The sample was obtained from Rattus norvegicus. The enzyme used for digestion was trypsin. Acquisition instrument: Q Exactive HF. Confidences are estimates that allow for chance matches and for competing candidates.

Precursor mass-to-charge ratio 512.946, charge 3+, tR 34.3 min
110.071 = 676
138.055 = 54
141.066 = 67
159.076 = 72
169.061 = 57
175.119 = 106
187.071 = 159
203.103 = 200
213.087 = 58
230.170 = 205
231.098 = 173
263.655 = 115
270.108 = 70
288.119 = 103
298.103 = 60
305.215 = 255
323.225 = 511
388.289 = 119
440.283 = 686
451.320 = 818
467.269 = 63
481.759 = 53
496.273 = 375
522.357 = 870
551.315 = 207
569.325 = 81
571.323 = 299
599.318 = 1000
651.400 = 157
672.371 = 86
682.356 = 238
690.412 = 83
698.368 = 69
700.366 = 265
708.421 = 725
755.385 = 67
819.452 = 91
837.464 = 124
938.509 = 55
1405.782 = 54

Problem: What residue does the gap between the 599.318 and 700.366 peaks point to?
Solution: Difference 101.048, in line with threonine (T) (residue mass 101.048).

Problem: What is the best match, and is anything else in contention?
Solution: [TMTpro]-MYTEGEAK[TMTpro]
Confidence: very strong, 99%

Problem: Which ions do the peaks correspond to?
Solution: y_1 451.320; y_2 522.357; y_3 651.400; y_4 708.421; y_5 837.464; y_6 938.509; b_2 599.318; b_3 700.366; y_4-H2O 690.412; y_5-H2O 819.452; b_3-H2O 682.356; a_2 571.323; a_3 672.371; internal EG-CO 159.076; internal EG-H2O 169.061; internal EG 187.071; internal TE-CO 203.103; internal TE-H2O 213.087; internal TE 231.098; internal TEG-H2O 270.108; internal TEG 288.119; whole tag 305.215

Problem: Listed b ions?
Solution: b2 and b3.

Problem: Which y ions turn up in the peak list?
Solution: y1, y2, y3, y4, y5 and y6.

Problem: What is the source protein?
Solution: Acylphosphatase-2 (Acyp2, P35745), residues 23 to 30.

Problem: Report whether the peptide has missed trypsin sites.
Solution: No missed sites.